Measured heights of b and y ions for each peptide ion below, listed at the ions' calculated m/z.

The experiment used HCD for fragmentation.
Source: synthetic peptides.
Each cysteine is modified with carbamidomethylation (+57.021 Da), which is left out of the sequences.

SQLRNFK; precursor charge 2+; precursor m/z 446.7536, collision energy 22
147.113,52% <y1> | 216.098,71% <b2> | 294.181,15% <y2> | 300.167,2% <b5^2> | 329.182,4% <b3>
339.208,4% <y5^2> | 373.701,8% <b6^2> | 403.238,17% <y6^2> | 408.224,9% <y3> | 485.283,10% <b4>
564.325,21% <y4> | 599.326,33% <b5> | 677.409,90% <y5> | 746.394,100% <b6>

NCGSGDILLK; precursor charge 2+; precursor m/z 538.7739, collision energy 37
147.113,100% <y1> | 260.197,99% <y2> | 275.081,57% <b2> | 332.102,9% <b3> | 373.281,68% <y3>
419.134,2% <b4> | 481.752,4% <y9^2> | 486.365,43% <y4> | 591.183,4% <b6> | 601.392,17% <y5>
658.413,39% <y6> | 704.267,3% <b7> | 745.445,36% <y7> | 802.467,74% <y8> | 962.498,5% <y9>

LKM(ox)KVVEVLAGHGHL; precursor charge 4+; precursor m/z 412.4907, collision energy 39
132.102,26% <y1> | 195.114,18% <b3^2> | 232.124,20% <y4^2> | 242.186,27% <b2> | 260.635,17% <y5^2>
269.161,99% <y2> | 296.154,19% <y6^2> | 308.696,7% <b5^2> | 326.182,89% <y3> | 352.696,13% <y7^2>
358.230,5% <b6^2> | 389.222,13% <b3> | 422.752,8% <b7^2> | 463.241,34% <y4> | 472.286,4% <b8^2>
517.317,5% <b4> | 520.263,61% <y5> | 591.300,100% <y6> | 616.385,4% <b5> | 704.384,44% <y7>
803.452,13% <y8> | 844.496,9% <b7> | 932.495,7% <y9> | 1031.563,3% <y10>

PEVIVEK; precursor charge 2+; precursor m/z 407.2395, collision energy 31
147.113,100% <y1> | 227.103,98% <b2> | 276.155,46% <y2> | 326.171,74% <b3> | 375.224,56% <y3>
439.255,42% <b4> | 488.308,33% <y4> | 538.324,12% <b5> | 587.376,67% <y5> | 667.366,7% <b6>
716.419,85% <y6>

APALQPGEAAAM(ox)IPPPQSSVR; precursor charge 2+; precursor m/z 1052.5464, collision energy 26
169.097,3% <b2> | 240.134,6% <b3> | 353.218,8% <b4> | 481.277,31% <b5> | 764.394,5% <b8>
770.416,9% <y7> | 812.412,44% <y16^2> | 835.431,5% <b9> | 867.468,100% <y8> | 876.441,4% <y17^2>
906.468,7% <b10> | 980.552,7% <y9> | 1017.028,5% <y20^2> | 1124.541,5% <b12> | 1127.588,5% <y10>
1198.625,5% <y11> | 1237.625,24% <b13> | 1269.662,9% <y12> | 1340.699,6% <y13> | 1623.816,60% <y16>
1751.875,5% <y17> | 1935.996,4% <y19>